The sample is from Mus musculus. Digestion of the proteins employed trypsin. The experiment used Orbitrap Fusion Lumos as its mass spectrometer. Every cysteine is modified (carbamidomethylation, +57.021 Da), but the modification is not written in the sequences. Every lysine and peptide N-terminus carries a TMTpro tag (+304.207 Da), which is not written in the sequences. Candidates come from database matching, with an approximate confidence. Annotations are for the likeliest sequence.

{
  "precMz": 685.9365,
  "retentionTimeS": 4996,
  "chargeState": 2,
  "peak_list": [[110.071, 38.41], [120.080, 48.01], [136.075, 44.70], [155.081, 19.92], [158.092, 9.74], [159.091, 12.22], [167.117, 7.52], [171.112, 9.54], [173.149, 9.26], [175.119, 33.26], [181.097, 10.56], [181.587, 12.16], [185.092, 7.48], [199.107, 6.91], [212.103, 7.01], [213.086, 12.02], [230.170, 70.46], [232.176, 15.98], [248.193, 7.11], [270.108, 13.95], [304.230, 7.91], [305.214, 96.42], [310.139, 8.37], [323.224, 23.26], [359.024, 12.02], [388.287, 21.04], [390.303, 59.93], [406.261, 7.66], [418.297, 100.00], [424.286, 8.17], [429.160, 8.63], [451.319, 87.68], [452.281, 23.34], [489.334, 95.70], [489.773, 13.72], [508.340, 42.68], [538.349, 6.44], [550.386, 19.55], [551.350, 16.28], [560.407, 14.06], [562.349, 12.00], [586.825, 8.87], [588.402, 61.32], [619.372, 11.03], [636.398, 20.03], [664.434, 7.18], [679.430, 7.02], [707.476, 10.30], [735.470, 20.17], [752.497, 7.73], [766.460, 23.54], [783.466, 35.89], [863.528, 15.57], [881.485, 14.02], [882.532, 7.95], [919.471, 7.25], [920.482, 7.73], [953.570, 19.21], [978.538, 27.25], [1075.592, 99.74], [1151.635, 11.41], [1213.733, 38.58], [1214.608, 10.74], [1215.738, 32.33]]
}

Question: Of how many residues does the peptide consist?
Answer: A total of 7 residues.

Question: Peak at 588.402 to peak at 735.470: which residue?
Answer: Spacing 147.068 -> phenylalanine (F), residue mass 147.068.

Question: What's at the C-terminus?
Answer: Lysine, K.

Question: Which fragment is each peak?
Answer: {"y1 +K": 451.32, "y2 +G": 508.34, "y3 +Q": 636.40, "y4 +F": 783.47, "y5 +V": 882.53, "y6 +A": 953.57, "b1 +I": 418.30, "b2 +A": 489.33, "b3 +V": 588.40, "b4 +F": 735.47, "b5 +Q": 863.53, "y3-17": 619.37, "a1": 390.30, "a3": 560.41, "a4": 707.48, "int(AV)": 171.11, "immonium F": 120.08, "whole tag": 305.21}

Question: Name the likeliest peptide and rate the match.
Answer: IAVFQGK
Estimated confidence: confident
Not ruled out: -

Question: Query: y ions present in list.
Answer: y1, y2, y3, y4, y5 and y6.